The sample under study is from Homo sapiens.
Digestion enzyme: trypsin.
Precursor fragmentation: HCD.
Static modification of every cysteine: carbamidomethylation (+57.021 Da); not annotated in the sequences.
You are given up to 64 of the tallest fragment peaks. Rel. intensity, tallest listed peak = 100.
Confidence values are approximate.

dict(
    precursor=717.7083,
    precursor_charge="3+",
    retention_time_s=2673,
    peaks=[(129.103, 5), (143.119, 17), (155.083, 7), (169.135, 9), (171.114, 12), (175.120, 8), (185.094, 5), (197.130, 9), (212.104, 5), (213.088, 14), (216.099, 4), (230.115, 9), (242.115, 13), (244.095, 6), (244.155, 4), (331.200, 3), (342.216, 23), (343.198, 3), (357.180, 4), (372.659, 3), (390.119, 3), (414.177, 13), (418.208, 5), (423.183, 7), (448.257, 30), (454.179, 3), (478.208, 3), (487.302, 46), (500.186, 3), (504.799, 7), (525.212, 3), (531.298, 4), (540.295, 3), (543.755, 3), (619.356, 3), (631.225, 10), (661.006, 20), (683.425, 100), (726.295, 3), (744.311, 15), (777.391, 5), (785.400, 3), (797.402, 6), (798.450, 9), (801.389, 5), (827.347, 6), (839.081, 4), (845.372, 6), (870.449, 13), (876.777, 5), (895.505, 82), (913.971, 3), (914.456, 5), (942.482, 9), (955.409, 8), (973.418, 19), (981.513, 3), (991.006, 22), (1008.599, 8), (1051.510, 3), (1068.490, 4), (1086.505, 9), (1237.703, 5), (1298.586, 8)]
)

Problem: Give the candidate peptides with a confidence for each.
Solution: VAPGSPCMLTQ(deam)LPDPVPSKR
How sure: 99%

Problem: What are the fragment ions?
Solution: 143.12 a(2), 155.08 internal-PG, 169.14 internal-PV-CO, 171.11 b(2), 175.12 y(1), 185.09 internal-SP, 197.13 internal-PV, 213.09 internal-PD, 242.12 internal-PGS, 244.16 y(4)²⁺, 342.22 y(6)²⁺, 448.26 y(8)²⁺, 487.30 y(4), 504.80 y(9)²⁺, 661.01 y(18)³⁺, 683.43 y(6), 798.45 y(7), 870.45 y(15)²⁺, 895.51 y(8), 913.97 y(16)²⁺, 942.48 y(17)²⁺, 991.01 y(18)²⁺, 1008.60 y(9)